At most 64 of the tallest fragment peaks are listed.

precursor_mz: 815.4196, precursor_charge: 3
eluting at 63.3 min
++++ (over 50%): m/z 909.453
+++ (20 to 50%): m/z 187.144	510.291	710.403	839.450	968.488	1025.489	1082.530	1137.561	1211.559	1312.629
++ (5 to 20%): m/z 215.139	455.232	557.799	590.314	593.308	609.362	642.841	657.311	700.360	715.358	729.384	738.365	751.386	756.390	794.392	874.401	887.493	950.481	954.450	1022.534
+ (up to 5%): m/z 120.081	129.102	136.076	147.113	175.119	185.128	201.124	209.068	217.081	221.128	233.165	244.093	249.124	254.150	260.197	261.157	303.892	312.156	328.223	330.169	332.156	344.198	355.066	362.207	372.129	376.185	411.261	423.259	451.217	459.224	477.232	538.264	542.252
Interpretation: TLLTFLDTLNTENEETVSYLK
Match probability: 99%
Next best: none
PTMs: none | Formula: C109H174N24O39 | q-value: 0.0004 | Source protein: PCI domain-containing protein (PPAR00522_LOCUS6434, A0A7S0UV71) | Protein positions: 69-89
Marked peaks:
147.113  y1
260.197  y2
423.259  y3
510.291  y4
609.362  y5
710.403  y6
839.450  y7
968.488  y8
1082.530  y9
1312.629  y11
215.139  b2
328.223  b3
129.102  y1-H2O
950.481  y8-H2O
411.261  b4-H2O
887.493  b8-H2O
187.144  a2
201.124  int TV
217.081  int DT
221.128  int TF-CO
233.165  int FL-CO
244.093  int EN
249.124  int TF
261.157  int FL
344.198  int LTF-H2O
362.207  int LTF
376.185  int FLD
451.217  int TVSY
477.232  int TFLD
120.081  Imm-F
136.076  Imm-Y

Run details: The sample under study is from Polytomella sp. SAG 198.80. Sample conditions: strain: SAG 198.80; material: cells; medium: HAP medium with acetate (1 gC/L); time: exponential growth phase. Cleaved with trypsin. The instrument used was Q Exactive HF.